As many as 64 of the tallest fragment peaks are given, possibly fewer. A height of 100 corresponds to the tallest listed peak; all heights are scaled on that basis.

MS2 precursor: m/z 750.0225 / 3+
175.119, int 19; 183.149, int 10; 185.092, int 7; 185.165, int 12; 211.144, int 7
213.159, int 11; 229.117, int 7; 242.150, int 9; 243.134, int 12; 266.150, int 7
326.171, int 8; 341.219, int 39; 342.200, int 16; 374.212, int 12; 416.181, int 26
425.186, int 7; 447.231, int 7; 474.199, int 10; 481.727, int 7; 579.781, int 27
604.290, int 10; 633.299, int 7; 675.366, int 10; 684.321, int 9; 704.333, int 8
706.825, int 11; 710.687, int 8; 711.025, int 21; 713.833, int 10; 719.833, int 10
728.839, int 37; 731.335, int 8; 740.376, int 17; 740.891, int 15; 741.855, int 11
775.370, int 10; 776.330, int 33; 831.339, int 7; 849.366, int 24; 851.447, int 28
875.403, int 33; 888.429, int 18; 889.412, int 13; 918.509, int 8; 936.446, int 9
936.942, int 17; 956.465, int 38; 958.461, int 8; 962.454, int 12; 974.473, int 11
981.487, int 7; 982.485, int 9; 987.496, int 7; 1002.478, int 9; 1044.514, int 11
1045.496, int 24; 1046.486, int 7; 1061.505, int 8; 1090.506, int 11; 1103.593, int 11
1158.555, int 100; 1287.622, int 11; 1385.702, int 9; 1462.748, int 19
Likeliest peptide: PLDSTSTM(+15.99)LQPSVVGDEHYR (confident, 99%)
Modifications: oxidation on M8
Precursor mass error: -0.9 ppm
Intensity explained: 37%
Backbone bonds with an ion: 11 of 19
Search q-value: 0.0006
Measured neutral mass: 2247.046 Da
Fragment assignments:
175.119, int 19 (y1); 183.149, int 10 (a2); 185.092, int 7 (?); 185.165, int 12 (?); 211.144, int 7 (b2)
213.159, int 11 (?); 229.117, int 7 (?); 242.150, int 9 (?); 243.134, int 12 (?); 266.150, int 7 (?)
326.171, int 8 (b3); 341.219, int 39 (?); 342.200, int 16 (?); 374.212, int 12 (?); 416.181, int 26 (?)
425.186, int 7 (?); 447.231, int 7 (?); 474.199, int 10 (?); 481.727, int 7 (?); 579.781, int 27 (y10²⁺)
604.290, int 10 (y4); 633.299, int 7 (?); 675.366, int 10 (?); 684.321, int 9 (b7-H2O); 704.333, int 8 (?)
706.825, int 11 (?); 710.687, int 8 (?); 711.025, int 21 (?); 713.833, int 10 (?); 719.833, int 10 (?)
728.839, int 37 (?); 731.335, int 8 (?); 740.376, int 17 (?); 740.891, int 15 (?); 741.855, int 11 (?)
775.370, int 10 (?); 776.330, int 33 (y6); 831.339, int 7 (?); 849.366, int 24 (b8); 851.447, int 28 (?)
875.403, int 33 (y7); 888.429, int 18 (?); 889.412, int 13 (?); 918.509, int 8 (?); 936.446, int 9 (?)
936.942, int 17 (?); 956.465, int 38 (y8-H2O); 958.461, int 8 (?); 962.454, int 12 (b9); 974.473, int 11 (y8)
981.487, int 7 (?); 982.485, int 9 (?); 987.496, int 7 (?); 1002.478, int 9 (?); 1044.514, int 11 (?)
1045.496, int 24 (?); 1046.486, int 7 (?); 1061.505, int 8 (y9); 1090.506, int 11 (b10); 1103.593, int 11 (?)
1158.555, int 100 (y10); 1287.622, int 11 (?); 1385.702, int 9 (?); 1462.748, int 19 (?)

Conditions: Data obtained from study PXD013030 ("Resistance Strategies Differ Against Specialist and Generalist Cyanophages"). The sample: organism: Synechococcus; treatment: cyanophage infection. Protease used: trypsin. Measured on Q Exactive (HCD).